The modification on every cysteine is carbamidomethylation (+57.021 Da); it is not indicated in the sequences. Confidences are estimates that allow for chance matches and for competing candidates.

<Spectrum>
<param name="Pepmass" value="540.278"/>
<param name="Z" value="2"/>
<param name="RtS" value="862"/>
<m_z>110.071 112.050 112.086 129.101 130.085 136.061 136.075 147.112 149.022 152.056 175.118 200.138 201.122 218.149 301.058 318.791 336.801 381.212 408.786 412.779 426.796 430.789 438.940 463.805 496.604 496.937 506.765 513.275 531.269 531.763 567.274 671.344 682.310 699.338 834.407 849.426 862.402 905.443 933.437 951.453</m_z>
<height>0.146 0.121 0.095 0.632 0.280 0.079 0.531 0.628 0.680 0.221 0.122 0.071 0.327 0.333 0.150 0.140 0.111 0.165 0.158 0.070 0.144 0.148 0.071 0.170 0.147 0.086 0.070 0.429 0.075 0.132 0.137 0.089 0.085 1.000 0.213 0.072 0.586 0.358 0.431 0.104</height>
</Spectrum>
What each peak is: 147.112 is y1, 218.149 is y2, 381.212 is y3, 567.274 is y5, 513.275 is b4, 699.338 is b6, 862.402 is b7, 933.437 is b8, 129.101 is y1-18, 130.085 is y1-17, 200.138 is y2-18, 201.122 is y2-17, 671.344 is a6, 834.407 is a7, 905.443 is a8, 531.269 is precursor-18^2, 531.763 is precursor-17^2, 112.086 is R-17 immonium, 136.075 is Y immonium
Likeliest peptide: RIQDGEYAK (99%)
Chemical formula: C46H74N14O16
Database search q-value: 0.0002
Precursor neutral mass: 1078.541 Da

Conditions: Digested with trypsin. The measurements used Orbitrap Fusion Lumos as the mass spectrometer and HCD for fragmentation.